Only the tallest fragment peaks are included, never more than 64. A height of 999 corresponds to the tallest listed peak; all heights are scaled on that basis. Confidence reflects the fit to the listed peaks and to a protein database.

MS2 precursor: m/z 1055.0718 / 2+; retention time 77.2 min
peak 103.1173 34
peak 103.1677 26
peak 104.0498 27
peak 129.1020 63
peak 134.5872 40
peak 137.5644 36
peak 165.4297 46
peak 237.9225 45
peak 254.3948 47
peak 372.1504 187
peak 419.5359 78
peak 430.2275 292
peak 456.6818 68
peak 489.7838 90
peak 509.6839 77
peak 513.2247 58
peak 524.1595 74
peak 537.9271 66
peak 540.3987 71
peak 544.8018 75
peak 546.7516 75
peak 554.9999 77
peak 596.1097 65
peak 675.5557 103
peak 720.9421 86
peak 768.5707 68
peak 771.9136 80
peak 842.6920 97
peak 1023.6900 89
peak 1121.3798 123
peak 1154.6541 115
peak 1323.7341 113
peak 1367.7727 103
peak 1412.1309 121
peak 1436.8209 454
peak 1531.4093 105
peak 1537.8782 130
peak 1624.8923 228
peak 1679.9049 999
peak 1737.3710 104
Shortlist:
- DAGQISGLNVLRVINEPTAAA	90%
Formula: C90H153N27O31
Precursor error: +3.1 ppm
Explained intensity: 54%
Bonds covered: 8 of 20
Identified fragments: 430.23 (y5); 1154.65 (y11); 1367.77 (y13); 1537.88 (y15); 1624.89 (y16); 372.15 (b4); 1323.73 (b13); 1436.82 (b14); 1679.90 (b16)

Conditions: In terms of species, the sample is from Bos taurus. The experiment did not involve protease digestion of the sample.